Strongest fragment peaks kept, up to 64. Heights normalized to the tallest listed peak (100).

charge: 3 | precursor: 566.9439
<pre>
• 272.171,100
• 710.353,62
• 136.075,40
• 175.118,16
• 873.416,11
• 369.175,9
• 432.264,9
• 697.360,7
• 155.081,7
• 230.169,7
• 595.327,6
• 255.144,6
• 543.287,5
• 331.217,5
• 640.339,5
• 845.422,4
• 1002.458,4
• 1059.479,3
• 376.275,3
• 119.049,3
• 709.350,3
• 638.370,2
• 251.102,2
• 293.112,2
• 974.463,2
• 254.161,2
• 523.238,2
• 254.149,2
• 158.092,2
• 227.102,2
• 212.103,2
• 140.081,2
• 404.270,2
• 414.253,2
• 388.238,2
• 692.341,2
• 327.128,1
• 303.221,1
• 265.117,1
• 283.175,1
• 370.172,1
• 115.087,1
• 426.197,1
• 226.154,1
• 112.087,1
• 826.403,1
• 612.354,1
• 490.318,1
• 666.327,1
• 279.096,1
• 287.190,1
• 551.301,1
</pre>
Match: (+229.16)-TTYDYEGPGVDPR - 0.99
Elemental formula: C72[13C]4H112N17[15N]O26; Precursor error: -0.1 ppm; Share of listed intensity explained: 92%; Cleavages seen: 10 of 12; Neutral mass: 1697.810 Da; Order not fixed by the main ion series: G9-D11
Fragment assignments:
<pre>
• 272.171,100 y2
• 710.353,62 b4
• 136.075,40 Y immonium
• 175.118,16 y1
• 873.416,11 b5
• 369.175,9 internal-PGVD
• 432.264,9 b2
• 697.360,7 y7
• 155.081,7 internal-GP
• 230.169,7 intact tag
• 595.327,6 b3
• 255.144,6 y2-NH3
• 543.287,5 y5
• 331.217,5 b1
• 640.339,5 y6
• 845.422,4 a5
• 1002.458,4 b6
• 1059.479,3 b7
• 376.275,3 n/a
• 119.049,3 n/a
• 709.350,3 n/a
• 638.370,2 n/a
• 251.102,2 internal-YD-CO
• 293.112,2 internal-YE
• 974.463,2 a6
• 254.161,2 y2-H2O
• 523.238,2 n/a
• 254.149,2 internal-PGV
• 158.092,2 y1-NH3
• 227.102,2 n/a
• 212.103,2 internal-GPG
• 140.081,2 n/a
• 404.270,2 a2
• 414.253,2 b2-H2O
• 388.238,2 n/a
• 692.341,2 b4-H2O
• 327.128,1 n/a
• 303.221,1 a1
• 265.117,1 internal-TY
• 283.175,1 n/a
• 370.172,1 y3-NH3
• 115.087,1 n/a
• 426.197,1 n/a
• 226.154,1 n/a
• 112.087,1 R-NH3 immonium
• 826.403,1 y8
• 612.354,1 n/a
• 490.318,1 n/a
• 666.327,1 n/a
• 279.096,1 internal-YD
• 287.190,1 n/a
• 551.301,1 n/a
</pre>

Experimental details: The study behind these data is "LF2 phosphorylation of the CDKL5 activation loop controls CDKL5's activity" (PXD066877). Source organism: Chlamydomonas reinhardtii. Digested with trypsin. Ion dissociation was performed by HCD.